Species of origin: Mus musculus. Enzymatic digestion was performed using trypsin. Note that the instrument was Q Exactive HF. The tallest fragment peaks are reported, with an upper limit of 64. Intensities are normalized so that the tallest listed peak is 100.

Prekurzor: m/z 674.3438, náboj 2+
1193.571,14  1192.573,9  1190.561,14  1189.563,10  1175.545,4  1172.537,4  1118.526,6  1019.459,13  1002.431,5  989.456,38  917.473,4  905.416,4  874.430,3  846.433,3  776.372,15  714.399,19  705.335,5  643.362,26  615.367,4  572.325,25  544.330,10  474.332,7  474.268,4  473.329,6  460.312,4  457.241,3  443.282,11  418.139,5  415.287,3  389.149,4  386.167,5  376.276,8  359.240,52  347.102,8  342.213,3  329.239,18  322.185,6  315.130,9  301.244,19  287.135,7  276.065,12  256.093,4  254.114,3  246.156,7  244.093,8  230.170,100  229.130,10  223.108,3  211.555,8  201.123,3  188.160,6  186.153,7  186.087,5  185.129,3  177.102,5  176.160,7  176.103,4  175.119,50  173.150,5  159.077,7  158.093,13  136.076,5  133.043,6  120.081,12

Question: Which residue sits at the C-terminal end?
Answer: Arginine, written R.

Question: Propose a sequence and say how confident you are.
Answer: (+229.16)-VNEAAC(+57.02)DIAR (good, 90%)

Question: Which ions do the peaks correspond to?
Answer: 175.119 is y1+ | 246.156 is y2+ | 359.240 is y3+ | 474.268 is y4+ | 705.335 is y6+ | 776.372 is y7+ | 905.416 is y8+ | 1019.459 is y9+ | 329.239 is b1+ | 443.282 is b2+ | 572.325 is b3+ | 643.362 is b4+ | 714.399 is b5+ | 874.430 is b6+ | 989.456 is b7+ | 158.093 is y1-NH3+ | 229.130 is y2-NH3+ | 342.213 is y3-NH3+ | 457.241 is y4-NH3+ | 1002.431 is y9-NH3+ | 301.244 is a1+ | 415.287 is a2+ | 544.330 is a3+ | 615.367 is a4+ | 846.433 is a6+ | 185.129 is int. IA | 244.093 is int. NE | 276.065 is int. C(+57.02)D | 315.130 is int. NEA | 347.102 is int. AC(+57.02)D | 386.167 is int. NEAA | 389.149 is int. C(+57.02)DI | 418.139 is int. AAC(+57.02)D | 133.043 is C(cam) immonium | 230.170 is whole tag

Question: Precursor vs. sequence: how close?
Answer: The m/z calculates to 674.3480, so the error is -6.3 ppm.

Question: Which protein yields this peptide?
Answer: Betaine--homocysteine S-methyltransferase 1 (Bhmt, O35490), residues 99 to 108; number of other genes with the same peptide: 1.

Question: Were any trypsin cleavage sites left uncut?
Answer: No, none.

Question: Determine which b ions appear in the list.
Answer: b1, b2, b3, b4, b5, b6 and b7.